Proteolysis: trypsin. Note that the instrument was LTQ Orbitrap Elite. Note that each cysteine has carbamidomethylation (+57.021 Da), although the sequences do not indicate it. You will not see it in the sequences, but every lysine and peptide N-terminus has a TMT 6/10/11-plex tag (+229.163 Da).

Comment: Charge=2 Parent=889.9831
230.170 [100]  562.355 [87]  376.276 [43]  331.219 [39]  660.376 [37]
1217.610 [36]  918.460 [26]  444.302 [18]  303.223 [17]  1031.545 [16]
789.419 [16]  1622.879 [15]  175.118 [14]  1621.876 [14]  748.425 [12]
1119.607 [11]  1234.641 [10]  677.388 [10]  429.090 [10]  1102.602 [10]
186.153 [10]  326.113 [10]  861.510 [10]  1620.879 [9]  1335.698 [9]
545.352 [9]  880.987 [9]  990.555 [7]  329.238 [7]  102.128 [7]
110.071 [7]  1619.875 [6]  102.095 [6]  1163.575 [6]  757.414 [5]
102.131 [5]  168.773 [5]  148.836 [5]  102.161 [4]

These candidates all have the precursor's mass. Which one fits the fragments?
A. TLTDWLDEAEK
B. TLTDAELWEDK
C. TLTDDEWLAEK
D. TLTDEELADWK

D, namely TLTDEELADWK. Ion matches (b and y): 6 for A, 6 for B, 6 for C and 16 for D.

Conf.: 99%
Peak identities:
ion	m/z
whole tag	230.170
y_2	562.355
y_1	376.276
b_1	331.219
b_4	660.376
b_9	1217.610
b_6	918.460
b_2	444.302
a_1	303.223
b_7	1031.545
b_5	789.419
y_4	748.425
y_7	1119.607
y_3	677.388
b_8	1102.602
y_5	861.510
b_3	545.352
parent-H2O^2+	880.987
y_6	990.555